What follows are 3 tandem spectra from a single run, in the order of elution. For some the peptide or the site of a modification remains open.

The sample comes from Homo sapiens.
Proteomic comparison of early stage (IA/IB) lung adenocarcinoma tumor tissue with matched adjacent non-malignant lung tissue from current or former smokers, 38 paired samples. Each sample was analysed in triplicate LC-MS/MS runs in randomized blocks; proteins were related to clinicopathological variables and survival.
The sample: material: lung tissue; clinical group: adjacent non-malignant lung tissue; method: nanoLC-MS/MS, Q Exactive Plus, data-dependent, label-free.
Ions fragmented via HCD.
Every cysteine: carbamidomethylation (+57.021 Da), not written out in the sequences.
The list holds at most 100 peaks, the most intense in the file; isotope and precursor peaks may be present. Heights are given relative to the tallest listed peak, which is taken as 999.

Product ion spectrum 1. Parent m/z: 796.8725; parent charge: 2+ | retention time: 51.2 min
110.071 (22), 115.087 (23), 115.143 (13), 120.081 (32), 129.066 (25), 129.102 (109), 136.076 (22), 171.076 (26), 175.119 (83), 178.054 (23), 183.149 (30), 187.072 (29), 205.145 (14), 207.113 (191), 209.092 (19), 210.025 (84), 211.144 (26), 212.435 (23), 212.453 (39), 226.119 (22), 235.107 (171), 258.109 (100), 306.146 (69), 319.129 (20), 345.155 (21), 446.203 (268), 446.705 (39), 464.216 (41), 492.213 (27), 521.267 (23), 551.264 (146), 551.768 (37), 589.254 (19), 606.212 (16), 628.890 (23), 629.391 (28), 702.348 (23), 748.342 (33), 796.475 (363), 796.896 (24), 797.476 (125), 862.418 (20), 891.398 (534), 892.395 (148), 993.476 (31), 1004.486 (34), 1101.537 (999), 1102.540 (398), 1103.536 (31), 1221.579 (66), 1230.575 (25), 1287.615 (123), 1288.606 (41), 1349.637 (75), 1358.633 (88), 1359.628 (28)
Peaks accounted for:
Imm-F	120.081
internal-AG	129.066
y(1)	175.119
internal-PL-CO	183.149
internal-GE	187.072
a(2)	207.113
internal-PL	211.144
internal-PQ	226.119
b(2)	235.107
internal-AGE	258.109
b(3)	306.146
b(4)-H2O	345.155
y(8)++	446.203
y(8)++ isotope	446.705
a(5)	464.216
b(5)	492.213
y(5)	551.264
b(6)	589.254
b(7)	702.348
y(8)	891.398
y(8) isotope	892.395
y(9)	1004.486
y(10)	1101.537
y(10) isotope	1102.540
y(10) 2nd isotope	1103.536
y(11)	1230.575
y(12)	1287.615
y(13)	1358.633
y(13) isotope	1359.628
Proposed peptide: SFAGEPLPQN(deam)SSMAR (more likely than not, 80%) / SFAGEPLPQ(deam)NSSMAR (less likely, 20%)
Protein's organism: Homo sapiens

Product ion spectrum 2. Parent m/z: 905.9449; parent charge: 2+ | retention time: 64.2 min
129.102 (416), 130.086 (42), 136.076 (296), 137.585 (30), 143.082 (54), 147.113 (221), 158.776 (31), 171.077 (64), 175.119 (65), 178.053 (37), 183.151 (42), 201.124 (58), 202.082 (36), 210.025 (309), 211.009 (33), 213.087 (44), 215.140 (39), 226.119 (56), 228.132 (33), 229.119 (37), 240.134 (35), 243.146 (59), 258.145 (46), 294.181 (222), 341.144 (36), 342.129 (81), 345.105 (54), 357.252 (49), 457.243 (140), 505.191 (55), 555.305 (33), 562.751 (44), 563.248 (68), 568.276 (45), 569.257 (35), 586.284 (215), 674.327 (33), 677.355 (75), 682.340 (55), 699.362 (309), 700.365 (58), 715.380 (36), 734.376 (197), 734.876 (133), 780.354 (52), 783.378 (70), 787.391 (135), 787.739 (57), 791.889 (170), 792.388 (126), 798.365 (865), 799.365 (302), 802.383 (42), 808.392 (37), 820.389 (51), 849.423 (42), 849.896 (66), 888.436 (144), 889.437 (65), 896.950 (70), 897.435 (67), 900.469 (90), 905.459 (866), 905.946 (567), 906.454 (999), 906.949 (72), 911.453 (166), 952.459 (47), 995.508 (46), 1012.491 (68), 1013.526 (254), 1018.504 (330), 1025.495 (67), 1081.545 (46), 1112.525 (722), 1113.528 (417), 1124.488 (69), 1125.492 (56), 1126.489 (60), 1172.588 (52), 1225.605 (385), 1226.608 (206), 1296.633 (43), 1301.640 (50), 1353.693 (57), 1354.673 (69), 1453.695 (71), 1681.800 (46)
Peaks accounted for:
y(1)-H2O	129.102
y(1)-NH3	130.086
Imm-Y	136.076
y(1)	147.113
a(2)	201.124
internal-SN	202.082
internal-PD	213.087
internal-NI	228.132
b(2)	229.119
internal-NK	243.146
y(2)	294.181
internal-PDE	342.129
internal-DN(deam)N	345.105
y(3)	457.243
internal-PDEY	505.191
b(5)-H2O	568.276
b(5)-NH3	569.257
b(5)	586.284
y(11)++	677.355
b(6)-NH3	682.340
b(6)	699.362
b(6) isotope	700.365
y(12)++	734.376
y(12)++ isotope	734.876
y(6)-H2O	780.354
y(13)-NH3++	783.378
y(13)++	791.889
y(13)++ isotope	792.388
y(6)	798.365
y(6) isotope	799.365
precursor-H2O++	896.950
precursor-NH3++	897.435
precursor++	905.946
precursor++ isotope	906.454
precursor++ 2nd isotope	906.949
y(7)	911.453
b(9)-H2O	995.508
b(9)	1013.526
y(8)	1025.495
y(9)	1112.525
y(9) isotope	1113.528
b(11)	1225.605
b(11) isotope	1226.608
y(11)	1353.693
Proposed peptide: LDN(deam)NKISNIPDEYFK (highly likely, 95%)
Error: -1.8 ppm
Protein's organism: Homo sapiens

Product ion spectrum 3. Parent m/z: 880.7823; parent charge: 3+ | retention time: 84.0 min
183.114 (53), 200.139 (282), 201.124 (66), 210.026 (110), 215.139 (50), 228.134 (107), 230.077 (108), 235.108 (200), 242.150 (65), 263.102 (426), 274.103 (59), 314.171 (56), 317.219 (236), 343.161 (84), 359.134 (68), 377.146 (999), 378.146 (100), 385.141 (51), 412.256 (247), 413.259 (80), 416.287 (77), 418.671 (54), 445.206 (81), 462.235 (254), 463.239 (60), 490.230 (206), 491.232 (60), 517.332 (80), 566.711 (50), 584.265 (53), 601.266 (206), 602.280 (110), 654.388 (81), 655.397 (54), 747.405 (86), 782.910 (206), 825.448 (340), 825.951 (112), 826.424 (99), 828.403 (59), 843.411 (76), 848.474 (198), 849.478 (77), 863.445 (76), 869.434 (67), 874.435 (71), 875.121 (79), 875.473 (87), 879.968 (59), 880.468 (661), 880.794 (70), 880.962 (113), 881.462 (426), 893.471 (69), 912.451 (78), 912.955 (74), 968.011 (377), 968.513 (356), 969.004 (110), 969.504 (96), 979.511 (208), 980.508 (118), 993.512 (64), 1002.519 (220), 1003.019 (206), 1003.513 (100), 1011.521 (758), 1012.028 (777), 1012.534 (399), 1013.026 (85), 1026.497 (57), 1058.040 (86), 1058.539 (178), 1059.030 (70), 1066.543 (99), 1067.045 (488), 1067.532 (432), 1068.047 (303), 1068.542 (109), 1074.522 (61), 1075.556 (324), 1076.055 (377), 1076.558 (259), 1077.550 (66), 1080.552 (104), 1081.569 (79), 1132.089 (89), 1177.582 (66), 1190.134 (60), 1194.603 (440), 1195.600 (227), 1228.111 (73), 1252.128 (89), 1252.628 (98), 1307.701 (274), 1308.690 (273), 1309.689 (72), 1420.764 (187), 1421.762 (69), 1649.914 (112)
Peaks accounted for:
internal-VT-H2O	183.114
internal-NL-CO	200.139
internal-VT	201.124
internal-NL	228.134
internal-DN	230.077
a(2)	235.108
internal-LQ	242.150
b(2)	263.102
internal-SGE	274.103
y(3)	317.219
internal-DNL	343.161
b(3)-H2O	359.134
b(3)	377.146
b(3) isotope	378.146
y(4)	416.287
a(4)	462.235
a(4) isotope	463.239
b(4)	490.230
b(4) isotope	491.232
y(5)	517.332
b(5)-NH3	601.266
y(6)	654.388
y(6) isotope	655.397
y(15)++	825.448
y(15)++ isotope	825.951
y(8)	848.474
y(8) isotope	849.478
precursor-H2O+++	874.435
y(18)++	968.011
y(18)++ isotope	968.513
y(9)	979.511
y(9) isotope	980.508
y(19)-H2O++	1002.519
y(19)-H2O++ isotope	1003.019
y(19)-H2O++ 2nd isotope	1003.513
y(19)++	1011.521
y(19)++ isotope	1012.028
y(19)++ 2nd isotope	1012.534
y(20)-H2O++	1066.543
y(20)-NH3++	1067.045
y(20)++	1075.556
y(20)++ isotope	1076.055
y(20)++ 2nd isotope	1076.558
y(10)	1080.552
y(21)++	1132.089
y(11)-NH3	1177.582
y(11)	1194.603
y(11) isotope	1195.600
y(12)	1307.701
y(13)	1420.764
y(13) isotope	1421.762
Proposed peptide: FDNLQSGEVTQLLNTMGHHTVGLK as its M+1 isotope (highly likely, 90%)
Protein's organism: Homo sapiens